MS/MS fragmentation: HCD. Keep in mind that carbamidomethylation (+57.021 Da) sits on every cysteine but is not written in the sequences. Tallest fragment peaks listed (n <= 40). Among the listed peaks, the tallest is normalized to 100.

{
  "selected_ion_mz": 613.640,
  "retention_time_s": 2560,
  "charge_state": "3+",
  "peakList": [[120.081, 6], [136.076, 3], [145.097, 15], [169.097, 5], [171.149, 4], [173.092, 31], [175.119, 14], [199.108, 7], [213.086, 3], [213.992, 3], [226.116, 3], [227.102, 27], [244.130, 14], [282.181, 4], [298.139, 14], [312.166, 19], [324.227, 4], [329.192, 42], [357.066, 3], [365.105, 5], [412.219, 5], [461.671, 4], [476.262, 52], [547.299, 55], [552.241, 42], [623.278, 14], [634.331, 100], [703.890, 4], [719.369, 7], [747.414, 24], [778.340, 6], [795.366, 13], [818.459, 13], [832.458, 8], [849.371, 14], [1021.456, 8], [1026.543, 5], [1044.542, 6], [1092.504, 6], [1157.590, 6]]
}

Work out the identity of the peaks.
| m/z | ion |
|---|---|
| 120.081 | Imm-F |
| 145.097 | a2 |
| 169.097 | AP internal |
| 173.092 | b2 |
| 175.119 | y1 |
| 199.108 | PE-CO internal |
| 213.086 | PD internal |
| 226.116 | b3-H2O |
| 227.102 | PE internal |
| 244.130 | b3 |
| 298.139 | PEA internal |
| 312.166 | y3-NH3 |
| 329.192 | y3 |
| 412.219 | b5 |
| 476.262 | y4 |
| 547.299 | y5 |
| 634.331 | y6 |
| 747.414 | y7 |
| 795.366 | b10 |
| 818.459 | y8 |
| 1021.456 | b12 |
| 1026.543 | y10-H2O |
| 1044.542 | y10 |
| 1092.504 | b13 |

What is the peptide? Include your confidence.
TAAPAGGGPDPEALSAFPGR
How sure: almost certain, 99%

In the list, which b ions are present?
b2, b3, b5, b10, b12 and b13.